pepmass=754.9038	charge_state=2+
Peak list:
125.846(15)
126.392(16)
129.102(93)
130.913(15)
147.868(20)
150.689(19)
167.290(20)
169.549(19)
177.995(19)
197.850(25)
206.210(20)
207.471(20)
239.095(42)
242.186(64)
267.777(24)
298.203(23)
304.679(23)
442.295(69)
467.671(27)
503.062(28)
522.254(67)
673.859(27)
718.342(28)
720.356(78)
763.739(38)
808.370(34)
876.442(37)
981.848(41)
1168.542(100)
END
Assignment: LKVYEGVPTPYDK
Assignment confidence: 0.90
Modifications: none | Elemental formula: C71H109N15O21 | Precursor error: +0.5 ppm | Share of listed intensity explained: 42% | Backbone bonds with an ion: 5 of 12 | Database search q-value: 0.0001 | Stretches of unproven order: L1-K2, Y4-E5, G6-V7, P8-T9, P10-K13
Peak identities: 129.102 is y_1-H2O | 242.186 is b_2 | 522.254 is y_4 | 720.356 is y_6 | 876.442 is y_8 | 1168.542 is y_10

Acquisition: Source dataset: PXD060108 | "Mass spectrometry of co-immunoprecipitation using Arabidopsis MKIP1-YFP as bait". The analysed material came from Arabidopsis thaliana. Sample details: strain: Col-0; extract: anti-YFP co-immunoprecipitate. Protein cleavage by trypsin. Which instrument? Q Exactive. Charge deconvolution was applied to those fragments whose charge was readable.